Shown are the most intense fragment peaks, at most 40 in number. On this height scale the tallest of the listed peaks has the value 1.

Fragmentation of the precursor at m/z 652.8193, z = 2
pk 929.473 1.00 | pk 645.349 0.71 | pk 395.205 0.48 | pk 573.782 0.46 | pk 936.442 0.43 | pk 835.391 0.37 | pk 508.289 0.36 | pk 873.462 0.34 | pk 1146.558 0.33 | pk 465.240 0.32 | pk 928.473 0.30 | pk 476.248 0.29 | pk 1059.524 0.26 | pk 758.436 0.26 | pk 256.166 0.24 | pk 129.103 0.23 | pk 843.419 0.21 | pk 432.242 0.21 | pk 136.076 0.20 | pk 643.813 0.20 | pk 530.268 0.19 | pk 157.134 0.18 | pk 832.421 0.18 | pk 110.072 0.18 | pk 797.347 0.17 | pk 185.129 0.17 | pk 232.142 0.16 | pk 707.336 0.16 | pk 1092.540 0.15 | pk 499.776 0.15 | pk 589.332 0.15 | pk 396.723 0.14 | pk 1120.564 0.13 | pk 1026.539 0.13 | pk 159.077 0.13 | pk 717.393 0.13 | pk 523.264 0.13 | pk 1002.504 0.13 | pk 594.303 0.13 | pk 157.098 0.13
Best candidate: GTSGEDIHIYGR (99%)
Modifications: none
Molecular formula: C55H85N17O20
Calculated mass: 1303.6157 Da
Mass error: +6.4 ppm
Explained intensity: 45%
Cleavages seen: 9 of 11
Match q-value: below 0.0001
Source protein: Response regulator (DVU_0722, Q72E57)
Neutral mass: 1303.624 Da
Annotation: 645.35 (y5), 395.21 (y3), 573.78 (y10^2), 508.29 (y4), 873.46 (y7), 1146.56 (y10), 1059.52 (y9), 758.44 (y6), 136.08 (immonium Y), 643.81 (prec-18^2), 530.27 (y9^2), 110.07 (immonium H), 797.35 (b8), 232.14 (y2), 159.08 (b2), 1002.50 (y8)
Likely also present: VGLADKAHAYPDQLSGGQK (3+, m/z 652.34): 157.10 (b2), 476.25 (y5), 589.33 (y6), 717.39 (y7), 832.42 (y8), 929.47 (y9), 1026.54 (b10), 1092.54 (y10)

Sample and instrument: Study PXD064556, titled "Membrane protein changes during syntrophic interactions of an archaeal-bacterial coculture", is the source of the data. The study's record names Nitratidesulfovibrio vulgaris str. Hildenborough and Methanococcus maripaludis S2. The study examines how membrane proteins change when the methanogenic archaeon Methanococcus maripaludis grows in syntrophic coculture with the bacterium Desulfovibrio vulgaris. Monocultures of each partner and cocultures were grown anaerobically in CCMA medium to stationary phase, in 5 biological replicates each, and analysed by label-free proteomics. Sample details: material: whole cells; medium: CCMA medium, anaerobic, 37 °C; time: stationary phase. The proteins were cleaved with trypsin. The instrument in this experiment was Orbitrap Exploris 480; ions were fragmented by HCD.